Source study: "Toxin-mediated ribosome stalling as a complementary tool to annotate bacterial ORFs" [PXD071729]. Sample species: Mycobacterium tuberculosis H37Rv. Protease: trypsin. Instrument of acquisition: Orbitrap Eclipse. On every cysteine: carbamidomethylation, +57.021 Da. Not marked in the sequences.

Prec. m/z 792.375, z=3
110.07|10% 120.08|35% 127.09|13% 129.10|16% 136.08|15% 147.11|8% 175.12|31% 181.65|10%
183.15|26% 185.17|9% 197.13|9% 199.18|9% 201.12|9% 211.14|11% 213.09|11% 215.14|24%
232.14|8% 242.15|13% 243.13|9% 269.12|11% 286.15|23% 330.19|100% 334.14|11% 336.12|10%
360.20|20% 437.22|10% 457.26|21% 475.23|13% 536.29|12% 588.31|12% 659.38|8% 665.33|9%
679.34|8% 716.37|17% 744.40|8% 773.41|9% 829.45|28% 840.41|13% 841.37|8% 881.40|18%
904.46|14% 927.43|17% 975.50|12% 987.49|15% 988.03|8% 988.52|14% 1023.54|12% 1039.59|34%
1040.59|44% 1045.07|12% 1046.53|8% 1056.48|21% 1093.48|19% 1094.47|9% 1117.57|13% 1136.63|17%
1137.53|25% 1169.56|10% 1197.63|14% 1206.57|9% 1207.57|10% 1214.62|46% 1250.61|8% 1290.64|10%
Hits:
* HDLAVETDPDLIESANFFEGR - 0.99
Modifications: none
Chemical formula: C104H155N27O37
Calculated mass: 2374.1077 Da
Explained intensity: 23%
Backbone bonds with an ion: 11 of 20
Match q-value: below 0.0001
From protein: Uncharacterized protein Rv0525 (Rv0525, O06391)
Protein's organism: Mycobacterium tuberculosis
Residues the ladder does not order: H1-A4, T7-D8, P9-D10, A15-E19
Fragment matches: 120.08: Imm-F, 175.12: y1, 1056.48: y9, 1093.48: b10, 881.40: b8, 927.43: y8, 840.41: y7, 536.29: b5, 334.14: internal FEG, 1169.56: y10, 437.22: b4, 110.07: Imm-H, 1207.57: b11 13C, 1206.57: b11, 665.33: b6, 232.14: y2